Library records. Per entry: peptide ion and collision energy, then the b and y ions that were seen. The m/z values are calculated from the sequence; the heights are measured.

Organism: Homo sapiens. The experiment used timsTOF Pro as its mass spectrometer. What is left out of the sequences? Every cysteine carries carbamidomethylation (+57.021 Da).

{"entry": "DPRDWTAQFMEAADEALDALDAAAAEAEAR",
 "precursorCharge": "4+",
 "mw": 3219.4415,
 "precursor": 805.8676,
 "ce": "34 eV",
 "ions": [[559.257, 100, "b9++"], [637.305, 71, "y13++"], [646.315, 49, "y6"], [729.365, 52, "y15++"], [760.335, 57, "b13++"], [771.342, 69, "b6"], [788.390, 27, "y8"], [842.379, 49, "b7"], [1052.479, 80, "y21++"]]}

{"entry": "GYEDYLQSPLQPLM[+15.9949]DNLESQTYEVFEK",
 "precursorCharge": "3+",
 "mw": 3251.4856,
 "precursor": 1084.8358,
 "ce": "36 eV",
 "ions": [[465.162, 54, "b4"], [522.292, 36, "y4"], [741.309, 34, "b6"], [801.370, 87, "y13++"], [814.398, 61, "y6"], [869.368, 44, "b7"], [915.446, 35, "y7"], [956.400, 22, "b8"], [979.956, 100, "y16++"], [1130.536, 35, "y9"], [1149.054, 57, "y19++"], [1259.579, 15, "y10"], [1294.595, 26, "b11"]]}

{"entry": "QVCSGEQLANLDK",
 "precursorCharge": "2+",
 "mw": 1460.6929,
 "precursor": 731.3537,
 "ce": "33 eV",
 "ions": [[375.224, 75, "y3"], [388.165, 47, "b3"], [489.267, 70, "y4"], [560.304, 64, "y5"], [661.261, 100, "b6"], [673.388, 27, "y6"], [801.446, 88, "y7"], [930.489, 59, "y8"], [973.441, 63, "b9"], [987.511, 71, "y9"], [1074.543, 62, "y10"], [1234.573, 12, "y11"]]}

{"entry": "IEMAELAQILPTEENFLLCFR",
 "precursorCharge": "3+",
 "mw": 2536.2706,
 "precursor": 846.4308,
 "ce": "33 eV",
 "ions": [[482.218, 26, "y3"], [574.254, 61, "b5"], [595.302, 63, "y4"], [687.338, 28, "b6"], [708.386, 58, "y5"], [713.345, 65, "y11++"], [758.375, 74, "b7"], [769.887, 99, "y12++"], [855.455, 61, "y6"], [886.434, 61, "b8"], [890.459, 100, "y14++"], [999.518, 47, "b9"], [1425.683, 61, "y11"]]}